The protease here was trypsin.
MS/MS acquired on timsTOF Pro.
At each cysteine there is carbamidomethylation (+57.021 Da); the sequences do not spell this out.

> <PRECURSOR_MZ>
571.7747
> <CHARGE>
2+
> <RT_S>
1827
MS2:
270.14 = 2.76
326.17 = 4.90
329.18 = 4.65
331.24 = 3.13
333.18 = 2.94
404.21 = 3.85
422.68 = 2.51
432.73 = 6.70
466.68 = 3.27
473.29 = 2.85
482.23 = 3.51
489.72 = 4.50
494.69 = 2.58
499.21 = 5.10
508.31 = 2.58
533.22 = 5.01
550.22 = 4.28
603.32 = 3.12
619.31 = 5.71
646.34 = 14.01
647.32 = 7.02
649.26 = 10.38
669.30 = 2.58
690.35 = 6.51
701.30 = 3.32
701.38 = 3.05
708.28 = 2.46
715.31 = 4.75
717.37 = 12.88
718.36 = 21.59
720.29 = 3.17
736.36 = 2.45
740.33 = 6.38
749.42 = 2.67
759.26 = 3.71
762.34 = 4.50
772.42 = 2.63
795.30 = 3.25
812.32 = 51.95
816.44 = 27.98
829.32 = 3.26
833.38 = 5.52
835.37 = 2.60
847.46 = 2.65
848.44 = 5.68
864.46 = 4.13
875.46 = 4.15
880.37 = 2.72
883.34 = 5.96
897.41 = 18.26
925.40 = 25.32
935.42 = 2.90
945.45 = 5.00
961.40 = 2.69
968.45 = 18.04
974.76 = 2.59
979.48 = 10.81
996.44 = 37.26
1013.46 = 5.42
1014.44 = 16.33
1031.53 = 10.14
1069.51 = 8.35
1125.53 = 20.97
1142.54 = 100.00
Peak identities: 1142.54 -> p, 812.32 -> b6, 996.44 -> b8, 925.40 -> b7, 979.48 -> y8, 432.73 -> y7^2, 489.72 -> b8-H2O^2, 550.22 -> b4, 864.46 -> y7, 795.30 -> b6-NH3, 331.24 -> y3, 749.42 -> y6
Ranked matches: {"YDDRFDLAK": "very high, 99%"}
Monoisotopic mass: 1141.5404 Da | Precursor mass error: -4.8 ppm | Share of listed intensity explained: 43% | Cleavages seen: 7 of 8 | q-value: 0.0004 | Precursor neutral mass: 1141.535 Da | Order not fixed by the main ion series: F5-D6